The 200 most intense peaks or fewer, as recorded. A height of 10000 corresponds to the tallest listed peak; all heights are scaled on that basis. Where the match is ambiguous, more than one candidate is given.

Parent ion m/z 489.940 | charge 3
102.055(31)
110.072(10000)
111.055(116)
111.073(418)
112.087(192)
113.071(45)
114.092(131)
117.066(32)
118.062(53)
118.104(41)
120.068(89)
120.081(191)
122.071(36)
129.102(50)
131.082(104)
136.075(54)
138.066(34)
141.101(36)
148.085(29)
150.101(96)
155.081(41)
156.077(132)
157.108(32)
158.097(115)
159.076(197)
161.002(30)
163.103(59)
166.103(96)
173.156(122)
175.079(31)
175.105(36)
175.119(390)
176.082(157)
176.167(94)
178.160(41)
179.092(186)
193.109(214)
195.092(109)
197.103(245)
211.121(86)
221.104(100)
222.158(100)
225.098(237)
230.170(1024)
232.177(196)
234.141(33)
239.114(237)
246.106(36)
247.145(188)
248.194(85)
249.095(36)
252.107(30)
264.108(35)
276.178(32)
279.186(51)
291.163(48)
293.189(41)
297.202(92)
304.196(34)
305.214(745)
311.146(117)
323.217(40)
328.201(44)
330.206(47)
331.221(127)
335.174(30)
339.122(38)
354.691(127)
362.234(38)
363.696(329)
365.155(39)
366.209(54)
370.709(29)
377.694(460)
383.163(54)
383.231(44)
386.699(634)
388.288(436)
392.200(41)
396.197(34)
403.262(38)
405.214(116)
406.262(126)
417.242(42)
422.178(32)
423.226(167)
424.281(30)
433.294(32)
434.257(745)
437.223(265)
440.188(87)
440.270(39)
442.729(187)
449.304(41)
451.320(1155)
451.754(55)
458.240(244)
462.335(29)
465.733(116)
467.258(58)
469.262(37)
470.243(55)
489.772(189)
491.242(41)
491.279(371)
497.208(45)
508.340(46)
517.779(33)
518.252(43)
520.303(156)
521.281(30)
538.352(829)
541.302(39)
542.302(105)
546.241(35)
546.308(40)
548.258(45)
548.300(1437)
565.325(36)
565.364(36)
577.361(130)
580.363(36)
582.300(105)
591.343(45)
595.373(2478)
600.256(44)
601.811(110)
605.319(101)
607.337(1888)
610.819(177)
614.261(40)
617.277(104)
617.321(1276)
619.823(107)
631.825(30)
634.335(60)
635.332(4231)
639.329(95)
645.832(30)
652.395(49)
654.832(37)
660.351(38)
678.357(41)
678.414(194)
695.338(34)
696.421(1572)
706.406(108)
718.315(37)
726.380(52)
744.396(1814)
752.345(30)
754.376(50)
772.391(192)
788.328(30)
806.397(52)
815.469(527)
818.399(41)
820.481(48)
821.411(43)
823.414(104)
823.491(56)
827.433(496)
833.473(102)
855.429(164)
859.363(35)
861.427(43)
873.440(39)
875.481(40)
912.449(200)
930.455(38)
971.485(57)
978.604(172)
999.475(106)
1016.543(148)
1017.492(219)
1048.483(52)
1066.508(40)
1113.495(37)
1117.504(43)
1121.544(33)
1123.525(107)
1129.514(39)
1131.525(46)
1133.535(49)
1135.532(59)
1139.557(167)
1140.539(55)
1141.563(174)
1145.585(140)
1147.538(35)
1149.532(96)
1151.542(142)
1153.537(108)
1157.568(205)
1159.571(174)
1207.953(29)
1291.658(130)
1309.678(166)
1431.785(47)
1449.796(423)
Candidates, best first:
1. (tmtpro)-EGGSHTGSK(tmtpro) [high]
Mods: a TMTpro tag on the N-terminus and a TMTpro tag on K9 | Molecular formula: C49[13C]14H104N14[15N]4O21 | Calculated monoisotopic mass: 1466.7975 Da | Share of listed intensity explained: 70% | Cleavages seen: 7 of 8 | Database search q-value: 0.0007 | From protein: Carboxyl-terminal PDZ ligand of neuronal nitric oxide synthase protein (NOS1AP, O75052) | Protein positions: 246-254 | Taxon: Homo sapiens | Precursor neutral mass: 1466.798 Da
Fragment annotation:
ion	m/z
y1	451.320
y2	538.352
y3	595.373
y4	696.421
y5	833.473
y5++	417.242
y8++	517.779
b1	434.257
b3	548.300
b4	635.332
b5	772.391
b5++	386.699
b6	873.440
b6++	437.223
b7	930.455
b7++	465.733
b8	1017.492
y3-H2O	577.361
y4-H2O	678.414
y5-H2O	815.469
y6-H2O++	451.754
y8-H2O	1016.543
b4-H2O	617.321
b5-H2O	754.376
b5-H2O++	377.694
b6-H2O	855.429
b7-H2O	912.449
b8-H2O	999.475
a1	406.262
a3	520.303
a4	607.337
a5	744.396
internal TG-CO	131.082
internal TG	159.076
internal SH-CO	197.103
internal HT-H2O	221.104
internal SH	225.098
internal HT	239.114
internal TGS	246.106
immonium E	102.055
immonium H	110.072
tag ion	305.214
immonium H M+1	111.073

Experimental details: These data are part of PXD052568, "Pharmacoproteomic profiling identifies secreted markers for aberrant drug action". The sample material stems from Homo sapiens. Enzyme used for proteolysis: trypsin.